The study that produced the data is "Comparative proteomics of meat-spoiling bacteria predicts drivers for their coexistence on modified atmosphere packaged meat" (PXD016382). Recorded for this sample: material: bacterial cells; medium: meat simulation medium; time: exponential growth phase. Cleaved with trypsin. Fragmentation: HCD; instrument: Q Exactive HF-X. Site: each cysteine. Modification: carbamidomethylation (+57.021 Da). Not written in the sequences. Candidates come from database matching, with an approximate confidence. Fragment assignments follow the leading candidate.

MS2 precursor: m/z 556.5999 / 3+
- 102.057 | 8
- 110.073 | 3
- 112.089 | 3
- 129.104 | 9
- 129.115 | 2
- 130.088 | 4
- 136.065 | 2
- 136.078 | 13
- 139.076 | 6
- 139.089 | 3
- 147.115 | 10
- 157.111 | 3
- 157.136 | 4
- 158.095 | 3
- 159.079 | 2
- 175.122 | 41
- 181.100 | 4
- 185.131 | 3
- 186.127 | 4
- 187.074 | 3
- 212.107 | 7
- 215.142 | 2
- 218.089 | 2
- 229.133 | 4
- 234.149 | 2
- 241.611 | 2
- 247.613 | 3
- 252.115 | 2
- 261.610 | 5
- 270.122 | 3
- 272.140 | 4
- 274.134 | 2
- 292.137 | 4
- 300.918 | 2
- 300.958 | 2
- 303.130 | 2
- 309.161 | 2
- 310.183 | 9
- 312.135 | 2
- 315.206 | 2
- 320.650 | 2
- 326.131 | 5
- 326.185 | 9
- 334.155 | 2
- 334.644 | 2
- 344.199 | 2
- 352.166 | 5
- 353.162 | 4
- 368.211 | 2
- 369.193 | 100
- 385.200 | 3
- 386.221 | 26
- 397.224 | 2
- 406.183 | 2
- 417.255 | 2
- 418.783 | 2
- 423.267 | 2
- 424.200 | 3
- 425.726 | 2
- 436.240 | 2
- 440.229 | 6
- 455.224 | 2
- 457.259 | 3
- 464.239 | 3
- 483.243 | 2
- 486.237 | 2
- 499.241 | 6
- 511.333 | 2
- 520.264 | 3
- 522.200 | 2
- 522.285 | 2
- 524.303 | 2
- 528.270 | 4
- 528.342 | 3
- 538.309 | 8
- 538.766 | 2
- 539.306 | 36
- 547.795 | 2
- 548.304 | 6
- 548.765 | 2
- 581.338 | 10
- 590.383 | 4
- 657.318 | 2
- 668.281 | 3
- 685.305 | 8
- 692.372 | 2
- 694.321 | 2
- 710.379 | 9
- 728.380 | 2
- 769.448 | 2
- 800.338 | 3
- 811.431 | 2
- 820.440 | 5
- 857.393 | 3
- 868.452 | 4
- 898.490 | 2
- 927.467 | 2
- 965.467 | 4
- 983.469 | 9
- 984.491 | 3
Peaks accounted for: 147.12: y1+; 310.18: y2+; 423.27: y3+; 524.30: y4+; 581.34: y5+; 710.38: y6+; 811.43: y7+; 868.45: y8+; 983.47: y9+; 136.08: b3++; 385.20: b4+; 499.24: b5+; 685.31: b7+; 800.34: b8+; 129.10: y1-H2O+; 130.09: y1-NH3+; 692.37: y6-H2O+; 425.73: y8-H2O++; 965.47: y9-H2O+; 483.24: y9-H2O++; 241.61: b5-NH3++; 270.12: b6-NH3++; 668.28: b7-NH3+; 334.16: b7-H2O++; 334.64: b7-NH3++; 657.32: a7+; 102.06: immonium E; 112.09: immonium R-NH3; 129.12: immonium R
Best candidate: GRGNNGEDGTEGTIYK, 99%
Elemental formula: C67H106N22O28 | Calculated monoisotopic mass: 1666.7547 Da | Precursor error: +13.9 ppm | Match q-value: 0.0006 | Observed mass: 1666.778 Da | Residues the ladder does not order: G1-G3, G6-E7